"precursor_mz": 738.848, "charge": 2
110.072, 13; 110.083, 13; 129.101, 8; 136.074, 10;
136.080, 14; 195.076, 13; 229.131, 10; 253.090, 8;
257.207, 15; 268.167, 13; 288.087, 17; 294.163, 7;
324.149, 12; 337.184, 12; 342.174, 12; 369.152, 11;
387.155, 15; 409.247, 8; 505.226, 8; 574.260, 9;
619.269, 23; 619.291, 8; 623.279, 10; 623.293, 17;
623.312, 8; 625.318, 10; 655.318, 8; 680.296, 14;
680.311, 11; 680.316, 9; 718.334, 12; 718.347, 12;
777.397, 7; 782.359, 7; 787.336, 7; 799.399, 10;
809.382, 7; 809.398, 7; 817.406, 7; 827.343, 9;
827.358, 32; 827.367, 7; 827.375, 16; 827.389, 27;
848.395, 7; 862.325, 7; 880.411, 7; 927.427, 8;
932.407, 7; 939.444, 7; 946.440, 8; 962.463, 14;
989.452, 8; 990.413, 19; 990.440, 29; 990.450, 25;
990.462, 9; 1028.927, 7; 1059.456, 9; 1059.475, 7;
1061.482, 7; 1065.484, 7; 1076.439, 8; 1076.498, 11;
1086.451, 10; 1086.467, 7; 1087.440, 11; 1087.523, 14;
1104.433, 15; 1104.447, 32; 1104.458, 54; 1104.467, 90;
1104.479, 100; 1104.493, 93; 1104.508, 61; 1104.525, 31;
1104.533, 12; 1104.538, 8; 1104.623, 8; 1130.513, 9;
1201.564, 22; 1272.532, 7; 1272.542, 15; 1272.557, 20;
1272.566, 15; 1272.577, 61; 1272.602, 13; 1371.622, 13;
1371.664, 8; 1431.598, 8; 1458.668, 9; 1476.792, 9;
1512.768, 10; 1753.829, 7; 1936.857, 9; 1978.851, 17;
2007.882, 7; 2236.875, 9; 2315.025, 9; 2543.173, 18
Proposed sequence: DGDVVHGFYNPAVS [confident]
Elemental formula: C66H93N17O22
Intensity explained: 19%
Backbone bonds with an ion: 10 of 13
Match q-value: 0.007
From protein: Calcium-transporting ATPase type 2C member 1 (ATP2C1, P98194)
Position in protein: 389-402
Order taken from the database: D1-D3, V5-H6
Ion assignments: 110.072 -> imm H, 136.074 -> imm Y, 288.087 -> b3, 369.152 -> b4-H2O, 387.155 -> b4, 623.279 -> b6, 680.296 -> b7, 809.382 -> b8-H2O, 827.367 -> b8, 990.440 -> b9, 1086.467 -> b10-H2O, 1087.440 -> b10-NH3, 1104.479 -> b10, 1201.564 -> b11, 1272.566 -> b12, 1371.622 -> b13

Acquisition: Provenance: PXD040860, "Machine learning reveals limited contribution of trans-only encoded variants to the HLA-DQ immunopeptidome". organism=Homo sapiens. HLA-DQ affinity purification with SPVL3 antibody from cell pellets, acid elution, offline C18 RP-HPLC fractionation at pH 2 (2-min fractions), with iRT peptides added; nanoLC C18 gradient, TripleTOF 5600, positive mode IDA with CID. Recorded for this sample: run type: fraction series; strain: IHW09100; material: HLA-homozygous B lymphoblastoid cells; medium: RPMI with 15% fetal bovine serum and sodium pyruvate; extract: HLA-DQ-bound peptides (SPVL3 antibody affinity eluate); fraction: RP-HPLC fraction 20. Digestion: none; peptides measured without protease treatment. These spectra were measured on TripleTOF 5600.